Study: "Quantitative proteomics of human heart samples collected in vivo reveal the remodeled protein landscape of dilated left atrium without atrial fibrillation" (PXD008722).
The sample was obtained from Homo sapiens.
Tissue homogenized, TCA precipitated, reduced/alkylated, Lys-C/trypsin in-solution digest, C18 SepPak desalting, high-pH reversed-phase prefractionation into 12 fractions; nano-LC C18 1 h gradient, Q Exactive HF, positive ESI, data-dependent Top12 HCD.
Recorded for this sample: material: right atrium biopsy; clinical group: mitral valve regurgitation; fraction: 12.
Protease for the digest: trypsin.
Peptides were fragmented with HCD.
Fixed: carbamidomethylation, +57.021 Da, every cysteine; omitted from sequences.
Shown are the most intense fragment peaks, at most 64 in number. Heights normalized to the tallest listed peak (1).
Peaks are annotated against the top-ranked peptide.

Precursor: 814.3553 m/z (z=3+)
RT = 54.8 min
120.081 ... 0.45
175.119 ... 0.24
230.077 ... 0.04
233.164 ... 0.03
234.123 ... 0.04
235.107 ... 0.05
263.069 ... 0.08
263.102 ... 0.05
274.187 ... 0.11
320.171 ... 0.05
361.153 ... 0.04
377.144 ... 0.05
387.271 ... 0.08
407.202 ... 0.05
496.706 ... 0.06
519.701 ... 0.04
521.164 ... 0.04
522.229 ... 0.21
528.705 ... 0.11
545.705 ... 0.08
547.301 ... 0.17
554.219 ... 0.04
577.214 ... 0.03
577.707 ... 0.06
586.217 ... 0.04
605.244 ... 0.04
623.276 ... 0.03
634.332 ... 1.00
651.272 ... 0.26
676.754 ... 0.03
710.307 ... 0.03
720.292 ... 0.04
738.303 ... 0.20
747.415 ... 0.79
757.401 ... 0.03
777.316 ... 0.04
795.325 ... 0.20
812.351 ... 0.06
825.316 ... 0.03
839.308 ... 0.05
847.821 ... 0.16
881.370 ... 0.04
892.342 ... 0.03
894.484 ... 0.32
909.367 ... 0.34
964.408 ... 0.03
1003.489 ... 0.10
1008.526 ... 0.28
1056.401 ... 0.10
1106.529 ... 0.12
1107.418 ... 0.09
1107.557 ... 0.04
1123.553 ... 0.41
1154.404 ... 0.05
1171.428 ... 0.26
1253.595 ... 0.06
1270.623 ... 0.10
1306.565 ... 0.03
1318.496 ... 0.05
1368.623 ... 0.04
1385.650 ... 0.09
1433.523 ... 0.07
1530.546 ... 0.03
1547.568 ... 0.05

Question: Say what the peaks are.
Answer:
175.119 y1+ +R
274.187 y2+ +V
387.271 y3+ +L
547.301 y4+ +C
634.332 y5+ +S
747.415 y6+ +I
894.484 y7+ +F
1008.526 y8+ +N
1123.553 y9+ +D
1270.623 y10+ +F
1385.650 y11+ +D
320.171 b2+ +RY
407.202 b3+ +S
522.229 b4+ +D
651.272 b5+ +E
738.303 b6+ +S
795.325 b7+ +G
909.367 b8+ +N
1056.401 b9+ +M[+15.9949]
528.705 b9++
1171.428 b10+ +D
586.217 b10++
1318.496 b11+ +F
1433.523 b12+ +D
1547.568 b13+ +N
847.821 b14++ +F
1106.529 y9-NH3+
1253.595 y10-NH3+
1368.623 y11-NH3+
720.292 b6-H2O+
777.316 b7-H2O+
892.342 b8-NH3+
519.701 b9-H2O++
1154.404 b10-NH3+
577.214 b10-H2O++
577.707 b10-NH3++
1530.546 b13-NH3+
839.308 b14-NH3++
623.276 a5+
710.307 a6+
881.370 a8+
230.077 int(DN)
235.107 int(DF-CO)
263.069 int(M[+15.9949]D)
263.102 int(DF)
361.153 int(ISC)
377.144 int(FDN)
120.081 F immonium

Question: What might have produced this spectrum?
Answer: RYSDESGNM[+15.9949]DFDNFISCLVR (confidence 0.99)

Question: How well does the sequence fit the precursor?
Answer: The computed m/z is 814.3547; the error is therefore +0.7 ppm.

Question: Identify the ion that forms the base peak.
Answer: m/z 634.332 is identified as y5+, representing the last 5 residues (SCLVR), charge 1+.

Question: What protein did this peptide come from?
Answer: Calpain small subunit 1 (CAPNS1, P04632), residues 216 to 235.